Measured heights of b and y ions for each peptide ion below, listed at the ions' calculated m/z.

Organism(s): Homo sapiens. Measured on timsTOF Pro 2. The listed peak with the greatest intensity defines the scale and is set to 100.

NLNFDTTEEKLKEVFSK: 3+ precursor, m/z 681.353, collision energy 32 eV
[381.213, 99] = y_3
[489.246, 12] = b_4
[618.845, 52] = y_10^2
[669.369, 29] = y_11^2
[737.419, 24] = y_6
[777.406, 12] = y_13^2
[850.503, 13] = y_7
[850.941, 100] = y_14^2
[904.957, 49] = b_15^2
[907.962, 34] = y_15^2
[964.504, 76] = y_16^2
[978.598, 52] = y_8

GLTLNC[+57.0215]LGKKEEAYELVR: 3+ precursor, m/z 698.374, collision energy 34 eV
[272.160, 79] = b_3
[385.245, 38] = b_4
[387.271, 100] = y_3
[499.287, 13] = b_5
[516.314, 42] = y_4
[568.801, 24] = y_9^2
[632.848, 32] = y_10^2
[659.318, 25] = b_6
[661.359, 33] = y_11^2
[679.377, 11] = y_5
[717.901, 92] = y_12^2
[750.414, 13] = y_6
[797.917, 60] = y_13^2
[854.938, 68] = y_14^2
[879.457, 57] = y_7
[911.480, 38] = y_15^2
[962.004, 51] = y_16^2
[1008.500, 23] = y_8
[1085.614, 11] = b_10
[1136.595, 22] = y_9
[1321.711, 11] = y_11

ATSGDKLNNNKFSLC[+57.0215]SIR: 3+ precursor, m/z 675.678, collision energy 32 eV
[535.266, 69] = y_4
[648.350, 56] = y_5
[735.382, 86] = y_6
[882.450, 93] = y_7
[883.454, 88] = y_15^2
[926.970, 100] = y_16^2
[1352.674, 46] = y_11

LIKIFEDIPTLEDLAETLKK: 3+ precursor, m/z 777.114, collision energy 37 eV
[227.175, 34] = b_2
[355.270, 42] = b_3
[388.292, 35] = y_3
[401.755, 31] = y_7^2
[430.250, 45] = b_7^2
[459.269, 45] = y_8^2
[468.354, 7] = b_4
[486.792, 26] = b_8^2
[489.340, 43] = y_4
[523.790, 34] = y_9^2
[580.332, 49] = y_10^2
[585.842, 55] = b_10^2
[615.423, 26] = b_5
[618.382, 20] = y_5
[630.856, 34] = y_11^2
[679.382, 100] = y_12^2
[689.419, 42] = y_6
[706.905, 38] = b_12^2
[735.924, 39] = y_13^2
[744.465, 18] = b_6
[793.438, 15] = y_14^2
[802.503, 31] = y_7
[857.959, 20] = y_15^2
[859.492, 79] = b_7
[917.530, 8] = y_8
[931.493, 7] = y_16^2
[972.576, 18] = b_8
[988.035, 30] = y_17^2
[1046.573, 31] = y_9
[1052.083, 19] = y_18^2
[1108.625, 15] = y_19^2
[1159.657, 16] = y_10
[1170.677, 7] = b_10
[1260.705, 31] = y_11
[1357.757, 39] = y_12

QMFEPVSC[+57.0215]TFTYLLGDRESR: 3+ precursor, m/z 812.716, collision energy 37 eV
[260.106, 60] = b_2
[262.151, 19] = y_2
[274.151, 27] = y_4^2
[331.664, 44] = y_5^2
[391.194, 45] = y_3
[407.175, 65] = b_3
[536.217, 30] = b_4
[547.295, 52] = y_4
[605.315, 26] = y_10^2
[662.322, 24] = y_5
[719.343, 40] = y_6
[729.373, 9] = y_12^2
[732.339, 16] = b_6
[809.388, 28] = y_13^2
[832.427, 16] = y_7
[852.904, 42] = y_14^2
[902.438, 16] = y_15^2
[950.965, 100] = y_16^2
[1015.486, 32] = y_17^2
[1089.020, 83] = y_18^2
[1154.541, 23] = y_19^2

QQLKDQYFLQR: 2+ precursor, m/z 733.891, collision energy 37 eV
[303.178, 29] = y_2
[370.208, 62] = b_3
[416.262, 33] = y_3
[563.330, 72] = y_4
[613.330, 14] = b_5
[726.393, 83] = y_5
[854.452, 100] = y_6
[969.479, 58] = y_7
[1097.574, 85] = y_8
[1210.658, 71] = y_9
[1292.663, 16] = b_10
[1338.716, 30] = y_10

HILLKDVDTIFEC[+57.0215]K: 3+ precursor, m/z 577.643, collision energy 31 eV
[307.143, 100] = y_2
[360.724, 15] = b_6^2
[364.234, 14] = b_3
[410.258, 38] = b_7^2
[477.318, 65] = b_4
[583.254, 65] = y_4
[605.413, 81] = b_5
[696.339, 58] = y_5
[797.386, 69] = y_6
[819.509, 15] = b_7
[912.413, 17] = y_7
[1126.509, 32] = y_9
[1367.688, 14] = y_11

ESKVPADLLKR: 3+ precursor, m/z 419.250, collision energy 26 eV
[303.214, 28] = y_2
[358.227, 62] = y_6^2
[406.753, 58] = y_7^2
[416.298, 82] = y_3
[444.245, 12] = b_4
[456.287, 71] = y_8^2
[529.382, 64] = y_4
[541.298, 13] = b_5
[612.335, 10] = b_6
[644.409, 100] = y_5
[715.446, 79] = y_6
[727.362, 45] = b_7
[812.499, 50] = y_7

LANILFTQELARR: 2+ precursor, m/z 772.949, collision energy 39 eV
[299.171, 16] = b_3
[331.220, 10] = y_2
[412.255, 26] = b_4
[515.341, 13] = y_4
[525.340, 12] = b_5
[644.384, 19] = y_5
[672.408, 5] = b_6
[772.442, 22] = y_6
[773.456, 100] = b_7
[873.490, 5] = y_7
[1020.559, 11] = y_8
[1133.643, 5] = y_9
[1370.779, 22] = b_12